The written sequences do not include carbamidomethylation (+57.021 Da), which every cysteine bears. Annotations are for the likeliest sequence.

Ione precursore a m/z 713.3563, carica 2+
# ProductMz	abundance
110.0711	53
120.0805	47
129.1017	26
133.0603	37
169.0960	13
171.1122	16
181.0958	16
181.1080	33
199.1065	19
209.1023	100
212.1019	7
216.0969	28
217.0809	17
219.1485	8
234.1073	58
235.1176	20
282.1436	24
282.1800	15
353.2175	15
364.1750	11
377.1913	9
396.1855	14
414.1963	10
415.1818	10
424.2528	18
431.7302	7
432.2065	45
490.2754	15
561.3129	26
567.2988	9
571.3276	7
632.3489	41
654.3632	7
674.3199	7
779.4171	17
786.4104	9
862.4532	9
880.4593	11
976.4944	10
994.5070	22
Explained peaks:
133.0603: y1 +N
234.1073: y2 +T
432.2065: y4 +PT
209.1023: b2 +HA
377.1913: b4 +PA
490.2754: b5 +L
561.3129: b6 +A
632.3489: b7 +A
779.4171: b8 +F
880.4593: b9 +T
994.5070: b10 +N
216.0969: y2-H2O
217.0809: y2-NH3
414.1963: y4-H2O
415.1818: y4-NH3
862.4532: b9-H2O
431.7302: b9-H2O++
976.4944: b10-H2O
181.1080: a2
169.0960: AP internal
171.1122: PT-CO internal
181.0958: PT-H2O internal
199.1065: PT internal
212.1019: NP internal
282.1800: PAL internal
353.2175: APAL internal
424.2528: PALAA internal
110.0711: immonium H
120.0805: immonium F
Rank 1: HAPALAAFTNPTTN
Confidence: 99%
Elemental formula: C63H96N18O20
Theoretical neutral mass: 1424.7048 Da
Mass error: -4.8 ppm
Backbone bonds with an ion: 10 of 13
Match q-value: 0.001
Source protein: Glutamine synthetase (glnA, A0A0K2G9R8)
Location: 303-316
Observed mass: 1424.698 Da
Specificity: one end was not made by the enzyme
Residues whose order the peaks leave open: H1-A2, P3-A4, P11-T12

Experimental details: The sample derives from Nitrospira moscoviensis. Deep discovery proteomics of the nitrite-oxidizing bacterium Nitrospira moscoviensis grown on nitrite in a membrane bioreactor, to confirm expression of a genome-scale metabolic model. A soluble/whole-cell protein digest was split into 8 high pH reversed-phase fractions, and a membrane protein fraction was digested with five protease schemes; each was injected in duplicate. The digest was prepared with trypsin. Acquisition was done on Q Exactive.